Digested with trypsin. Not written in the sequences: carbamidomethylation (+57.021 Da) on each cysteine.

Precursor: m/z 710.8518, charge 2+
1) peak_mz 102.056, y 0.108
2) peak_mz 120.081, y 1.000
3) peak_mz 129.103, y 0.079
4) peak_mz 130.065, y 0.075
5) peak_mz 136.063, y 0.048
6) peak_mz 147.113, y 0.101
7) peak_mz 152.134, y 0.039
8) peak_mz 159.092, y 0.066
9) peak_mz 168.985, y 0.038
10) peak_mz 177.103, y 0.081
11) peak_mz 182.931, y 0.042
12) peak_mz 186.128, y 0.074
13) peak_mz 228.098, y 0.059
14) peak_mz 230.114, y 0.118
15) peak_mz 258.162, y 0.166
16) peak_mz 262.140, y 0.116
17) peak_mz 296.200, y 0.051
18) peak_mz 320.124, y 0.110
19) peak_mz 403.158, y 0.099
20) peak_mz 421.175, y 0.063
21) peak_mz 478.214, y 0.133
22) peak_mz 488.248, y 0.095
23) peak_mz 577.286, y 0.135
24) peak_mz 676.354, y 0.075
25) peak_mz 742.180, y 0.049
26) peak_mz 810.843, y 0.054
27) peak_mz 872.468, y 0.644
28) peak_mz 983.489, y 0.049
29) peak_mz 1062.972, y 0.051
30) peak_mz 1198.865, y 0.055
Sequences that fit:
#1 DGFTQPVVVSEDK | firm, 99%
Modified residues: none
Precursor error: +0.6 ppm
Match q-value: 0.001
Observed mass: 1419.689 Da
Order taken from the database: D1-F3, P6-V7, S10-E11
Explained peaks: y1 (147.113), y2 (262.140), y4 (478.214), y5 (577.286), y6 (676.354), y8 (872.468), b3 (320.124), b4 (421.175), y1-H2O (129.103), b4-H2O (403.158), int(TQ) (230.114), int(PVV) (296.200), imm E (102.056), imm F (120.081)